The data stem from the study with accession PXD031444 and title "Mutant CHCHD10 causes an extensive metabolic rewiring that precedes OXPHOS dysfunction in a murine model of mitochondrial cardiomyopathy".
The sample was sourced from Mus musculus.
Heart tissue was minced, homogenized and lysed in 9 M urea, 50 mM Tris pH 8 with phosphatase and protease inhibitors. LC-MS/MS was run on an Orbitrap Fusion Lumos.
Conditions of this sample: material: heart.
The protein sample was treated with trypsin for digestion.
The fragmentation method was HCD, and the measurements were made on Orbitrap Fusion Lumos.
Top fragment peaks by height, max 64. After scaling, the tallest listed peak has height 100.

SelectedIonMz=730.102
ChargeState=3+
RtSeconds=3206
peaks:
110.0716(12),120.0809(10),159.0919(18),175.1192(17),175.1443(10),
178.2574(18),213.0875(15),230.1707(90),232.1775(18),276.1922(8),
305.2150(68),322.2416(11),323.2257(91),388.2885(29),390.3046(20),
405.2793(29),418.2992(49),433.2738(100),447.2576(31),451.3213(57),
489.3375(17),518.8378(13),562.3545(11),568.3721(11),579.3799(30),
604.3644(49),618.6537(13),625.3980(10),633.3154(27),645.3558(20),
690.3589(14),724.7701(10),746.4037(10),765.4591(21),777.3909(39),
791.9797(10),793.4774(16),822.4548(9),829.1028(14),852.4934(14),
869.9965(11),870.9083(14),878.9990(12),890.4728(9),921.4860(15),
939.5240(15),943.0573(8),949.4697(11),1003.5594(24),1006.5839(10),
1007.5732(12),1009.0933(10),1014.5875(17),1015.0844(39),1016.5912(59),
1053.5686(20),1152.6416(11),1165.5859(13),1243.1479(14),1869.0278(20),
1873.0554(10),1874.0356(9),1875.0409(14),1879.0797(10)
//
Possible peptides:
* (tmtpro)-LADK(tmtpro)VNSSWQK(tmtpro) (99%)
Modifications: a TMTpro tag on the N-terminus, a TMTpro tag on K4 and a TMTpro tag on K11; Calculated mass: 2187.2833 Da; Cleavages seen: 10 of 10; Taxon: Mus musculus; Neutral mass: 2187.284 Da; Order not fixed by the main ion series: none
Peaks accounted for:
451.3213: y1+ +K(tmtpro)
579.3799: y2+ +Q
765.4591: y3+ +W
852.4934: y4+ +S
939.5240: y5+ +S
1053.5686: y6+ +N
1152.6416: y7+ +V
418.2992: b1+ +(tmtpro)-L
489.3375: b2+ +A
604.3644: b3+ +D
518.8378: b4++ +K(tmtpro)
568.3721: b5++ +V
625.3980: b6++ +N
562.3545: y2-NH3+
390.3046: a1+
159.0919: immonium W
305.2150: tag ion